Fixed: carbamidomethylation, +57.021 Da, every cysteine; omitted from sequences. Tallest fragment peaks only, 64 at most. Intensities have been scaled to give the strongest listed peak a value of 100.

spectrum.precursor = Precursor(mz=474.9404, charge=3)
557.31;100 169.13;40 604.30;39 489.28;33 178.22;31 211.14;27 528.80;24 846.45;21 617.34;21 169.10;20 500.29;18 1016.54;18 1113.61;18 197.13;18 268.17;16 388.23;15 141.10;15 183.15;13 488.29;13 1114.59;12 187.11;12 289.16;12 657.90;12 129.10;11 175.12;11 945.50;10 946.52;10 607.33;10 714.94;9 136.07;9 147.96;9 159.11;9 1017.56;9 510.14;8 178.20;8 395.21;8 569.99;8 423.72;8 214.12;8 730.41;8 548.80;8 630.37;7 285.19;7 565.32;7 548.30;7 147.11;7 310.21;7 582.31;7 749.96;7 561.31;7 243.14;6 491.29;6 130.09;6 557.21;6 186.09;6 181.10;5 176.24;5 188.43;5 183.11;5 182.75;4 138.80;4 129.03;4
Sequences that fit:
1. LPVPAVK(+114.04)DTVNR | firm, 99%
Elemental formula: C62H107N19O19
Precursor error: +0.2 ppm
Protein: Carnitine O-palmitoyltransferase 1, liver isoform (CPT1A, P50416)
Residues: 174-185
Annotation:
175.12	y1 +R
289.16	y2 +N
388.23	y3 +V
489.28	y4 +T
604.30	y5 +D
846.45	y6 +K(+114.04)
423.72	y6++
945.50	y7 +V
1016.54	y8 +A
1113.61	y9 +P
557.31	y9++
211.14	b2 +LP
310.21	b3 +V
548.30	y9-H2O++
1017.56	b9-H2O
183.15	a2
141.10	internal-PA-CO
169.10	internal-PA
169.13	internal-PV-CO
197.13	internal-PV
214.12	internal-VN
268.17	internal-VPA
548.80	y9-H2O++ M+1

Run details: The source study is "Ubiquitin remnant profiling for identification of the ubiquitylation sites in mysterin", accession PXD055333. Biological source: Homo sapiens. Recorded for this sample: strain: HEK293T; material: cells; genotype: mysterin ATPase mutant (K2426A/K2775A) overexpression; extract: K-ε-GG ubiquitin remnant peptide enrichment. The digesting enzyme was trypsin. The mass spectrometer used was Orbitrap Fusion Lumos, with HCD as the fragmentation method.